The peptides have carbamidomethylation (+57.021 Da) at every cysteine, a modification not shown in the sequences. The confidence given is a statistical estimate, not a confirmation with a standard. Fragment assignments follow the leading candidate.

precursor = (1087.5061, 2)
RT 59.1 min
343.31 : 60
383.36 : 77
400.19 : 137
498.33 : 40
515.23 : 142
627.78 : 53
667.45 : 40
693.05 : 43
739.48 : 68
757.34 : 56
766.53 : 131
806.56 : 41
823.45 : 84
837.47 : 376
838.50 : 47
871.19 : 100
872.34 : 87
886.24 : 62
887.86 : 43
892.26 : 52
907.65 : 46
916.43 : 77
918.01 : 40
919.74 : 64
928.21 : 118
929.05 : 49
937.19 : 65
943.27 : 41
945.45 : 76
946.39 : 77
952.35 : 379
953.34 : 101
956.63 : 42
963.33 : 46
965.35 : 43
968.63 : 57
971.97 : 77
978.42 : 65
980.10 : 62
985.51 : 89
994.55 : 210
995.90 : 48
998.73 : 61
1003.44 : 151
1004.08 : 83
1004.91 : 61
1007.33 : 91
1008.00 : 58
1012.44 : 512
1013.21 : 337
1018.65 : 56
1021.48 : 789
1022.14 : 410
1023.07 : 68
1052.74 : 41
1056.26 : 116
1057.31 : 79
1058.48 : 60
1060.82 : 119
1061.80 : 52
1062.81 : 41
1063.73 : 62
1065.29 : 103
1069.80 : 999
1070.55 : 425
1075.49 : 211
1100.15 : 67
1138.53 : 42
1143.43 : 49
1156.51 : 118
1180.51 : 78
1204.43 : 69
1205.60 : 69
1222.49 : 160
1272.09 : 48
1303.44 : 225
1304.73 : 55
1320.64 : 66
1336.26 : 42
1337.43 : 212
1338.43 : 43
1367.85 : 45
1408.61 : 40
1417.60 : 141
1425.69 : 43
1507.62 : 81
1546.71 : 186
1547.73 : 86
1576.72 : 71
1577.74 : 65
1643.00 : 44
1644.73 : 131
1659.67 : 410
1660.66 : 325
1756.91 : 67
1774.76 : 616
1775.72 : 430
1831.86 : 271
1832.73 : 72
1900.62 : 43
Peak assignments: y3+ +PLN 343.31, y4+ +G 400.19, y5+ +D 515.23, y7+ +EL 757.34, y8+ +N 871.19, y9+ +F 1018.65, y10+ +G 1075.49, y11+ +F 1222.49, y12+ +D 1337.43, y13+ +A 1408.61, y14+ +V 1507.62, y15+ +H 1644.73, y18++ +DEV 994.55, b6+ 667.45, b7+ +V 766.53, b8+ +A 837.47, b9+ +D 952.35, b11+ +FG 1156.51, b12+ +F 1303.44, b13+ +N 1417.60, b14+ +E 1546.71, b15+ +L 1659.67, b16+ +D 1774.76, b17+ +G 1831.86, b19++ +PL 1021.48, y5-NH3+ 498.33, y7-H2O+ 739.48, y11-H2O+ 1204.43, y12-NH3+ 1320.64, y18-H2O++ 985.51, b11-H2O+ 1138.53, b8+ M+1 838.50, b9+ M+1 953.34, y12+ M+1 1338.43, b14+ M+1 1547.73, b15+ M+1 1660.66, b16+ M+1 1775.72, b17+ M+1 1832.73
Candidates, best first:
* SVDEVHVADFGFNELDGPLN (0.99)
Formula: C96H140N24O34 | Theoretical neutral mass: 2172.9964 Da | Precursor mass error: +0.6 ppm | Matched intensity: 52% | Cleavages seen: 15 of 19 | Termini: one end was not made by the enzyme | Order not fixed by the main ion series: S1-V2, D3-V5, P18-L19

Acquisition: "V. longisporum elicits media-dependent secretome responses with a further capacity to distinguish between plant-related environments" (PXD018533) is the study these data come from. Sample species: Verticillium longisporum. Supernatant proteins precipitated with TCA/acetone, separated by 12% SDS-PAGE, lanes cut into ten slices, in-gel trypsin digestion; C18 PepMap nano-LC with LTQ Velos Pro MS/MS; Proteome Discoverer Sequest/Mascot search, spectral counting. Sample details: strain: Vl43; material: culture supernatant (exoproteome); medium: simulated xylem medium; time: 4 days in test medium after 4 days pre-culture. Enzyme: trypsin. Measured on LTQ Orbitrap Velos (CID). Fragments were measured at unit resolution, so match them within 0.5 m/z.